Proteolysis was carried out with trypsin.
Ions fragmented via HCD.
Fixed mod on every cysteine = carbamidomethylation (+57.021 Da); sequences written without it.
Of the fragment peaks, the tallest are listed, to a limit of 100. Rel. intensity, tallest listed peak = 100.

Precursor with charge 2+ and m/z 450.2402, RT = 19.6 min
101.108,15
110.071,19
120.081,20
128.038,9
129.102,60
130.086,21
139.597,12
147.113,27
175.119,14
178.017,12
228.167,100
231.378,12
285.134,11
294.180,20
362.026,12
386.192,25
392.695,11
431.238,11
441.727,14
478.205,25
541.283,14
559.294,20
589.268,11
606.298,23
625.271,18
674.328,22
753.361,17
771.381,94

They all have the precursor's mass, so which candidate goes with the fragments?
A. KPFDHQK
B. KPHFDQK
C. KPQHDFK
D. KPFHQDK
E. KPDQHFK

E

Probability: 0.99
Marked peaks:
- 101.11: a1
- 110.07: immonium H
- 120.08: immonium F
- 129.10: y1-H2O
- 130.09: y1-NH3
- 147.11: y1
- 285.13: internal HF
- 294.18: y2
- 386.19: y6++
- 431.24: y3
- 441.73: p-NH3++
- 478.21: internal PDQH
- 541.28: y4-H2O
- 559.29: y4
- 589.27: b5-NH3
- 606.30: b5
- 625.27: internal PDQHF
- 674.33: y5
- 753.36: b6
- 771.38: y6